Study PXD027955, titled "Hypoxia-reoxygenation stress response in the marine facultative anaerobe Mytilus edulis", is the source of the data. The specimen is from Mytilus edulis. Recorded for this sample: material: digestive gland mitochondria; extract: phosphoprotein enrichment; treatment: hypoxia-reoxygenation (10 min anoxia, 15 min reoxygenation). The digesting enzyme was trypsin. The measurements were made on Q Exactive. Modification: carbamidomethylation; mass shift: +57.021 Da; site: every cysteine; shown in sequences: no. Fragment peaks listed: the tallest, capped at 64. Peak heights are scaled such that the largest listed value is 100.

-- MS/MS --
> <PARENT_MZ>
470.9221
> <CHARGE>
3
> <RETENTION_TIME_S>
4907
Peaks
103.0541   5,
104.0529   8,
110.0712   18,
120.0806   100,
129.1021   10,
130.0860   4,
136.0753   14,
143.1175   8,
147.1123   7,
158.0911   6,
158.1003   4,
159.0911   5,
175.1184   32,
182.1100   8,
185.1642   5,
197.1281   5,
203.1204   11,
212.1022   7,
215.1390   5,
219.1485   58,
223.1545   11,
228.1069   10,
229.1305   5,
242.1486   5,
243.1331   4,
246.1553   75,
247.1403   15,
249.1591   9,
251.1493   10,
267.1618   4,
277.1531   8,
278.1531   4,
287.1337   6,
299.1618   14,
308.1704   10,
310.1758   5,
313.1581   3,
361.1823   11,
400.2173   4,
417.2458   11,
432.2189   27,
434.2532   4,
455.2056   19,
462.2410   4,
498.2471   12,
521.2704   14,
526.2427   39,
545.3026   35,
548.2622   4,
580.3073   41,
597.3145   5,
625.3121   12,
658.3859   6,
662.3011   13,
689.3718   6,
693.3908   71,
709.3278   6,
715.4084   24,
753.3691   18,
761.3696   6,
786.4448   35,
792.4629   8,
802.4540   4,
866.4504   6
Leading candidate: HIGM(ox)AVAGLLADAR 99%
Chemical formula: C60H103N19O18S; Precursor error: -0.3 ppm; Intensity explained: 48%; Bond coverage: 12 of 13; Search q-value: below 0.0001; Protein match: Proteasome subunit alpha type (MEDL_35177, A0A8S3STA3); Species: Mytilus edulis; Observed mass: 1409.744 Da; Residues whose order the peaks leave open: H1-I2
Assigned peaks: 175.1184 -> y1 | 246.1553 -> y2 | 361.1823 -> y3 | 432.2189 -> y4 | 545.3026 -> y5 | 658.3859 -> y6 | 715.4084 -> y7 | 786.4448 -> y8 | 251.1493 -> b2 | 308.1704 -> b3 | 455.2056 -> b4 | 228.1069 -> b4(2+) | 526.2427 -> b5 | 625.3121 -> b6 | 313.1581 -> b6(2+) | 753.3691 -> b8 | 866.4504 -> b9 | 158.0911 -> y1-17 | 229.1305 -> y2-17 | 434.2532 -> y9-18(2+) | 462.2410 -> b5-64 | 689.3718 -> b8-64 | 802.4540 -> b9-64 | 223.1545 -> a2 | 498.2471 -> a5 | 597.3145 -> a6 | 242.1486 -> internal-AVA | 104.0529 -> Imm-M | 110.0712 -> Imm-H
Likely interfering peptide: FVIYIER/2 at m/z 470.27, with 417.2458 -> y3 | 580.3073 -> y4 | 693.3908 -> y5 | 792.4629 -> y6